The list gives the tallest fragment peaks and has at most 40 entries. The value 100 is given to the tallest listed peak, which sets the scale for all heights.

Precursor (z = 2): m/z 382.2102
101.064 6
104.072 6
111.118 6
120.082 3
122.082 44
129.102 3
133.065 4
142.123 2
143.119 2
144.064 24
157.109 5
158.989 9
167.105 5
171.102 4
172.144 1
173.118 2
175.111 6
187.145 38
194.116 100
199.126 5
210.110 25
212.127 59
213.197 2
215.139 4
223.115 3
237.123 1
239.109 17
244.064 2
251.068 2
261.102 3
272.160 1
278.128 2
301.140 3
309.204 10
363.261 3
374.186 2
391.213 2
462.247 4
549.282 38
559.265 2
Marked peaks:
y2 +CR: 278.13
y3 +L: 391.21
y4 +A: 462.25
y5 +S: 549.28
b2 +TL: 215.14
y1-H2O: 157.11
y2-NH3: 261.10
y3-NH3: 374.19
y4-NH3++: 223.12
a2: 187.15
internal LSA: 272.16
Peptide matches:
#1 TLSALCR [90%]
Mods: none
Molecular formula: C31H58N10O10S
Theoretical neutral mass: 762.4058 Da
Precursor error: +0.0 ppm

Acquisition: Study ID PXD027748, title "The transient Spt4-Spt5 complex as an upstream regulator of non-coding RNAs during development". Species: Paramecium tetraurelia. The study examines the role of the Spt4-Spt5 elongation complex in germline non-coding transcription during meiosis in Paramecium tetraurelia. Cells expressing 3xFLAG-tagged Spt4mB or Spt5m, and control cells, were harvested at the start of the sexual cycle, and anti-FLAG pull-downs were analysed by mass spectrometry to identify interacting proteins. Conditions of this sample: material: whole-cell extract; time: beginning of sexual cycle (meiosis); medium: WGP medium, then starved; extract: anti-FLAG immunoprecipitate. Digest: trypsin. The instrument in this experiment was Q Exactive.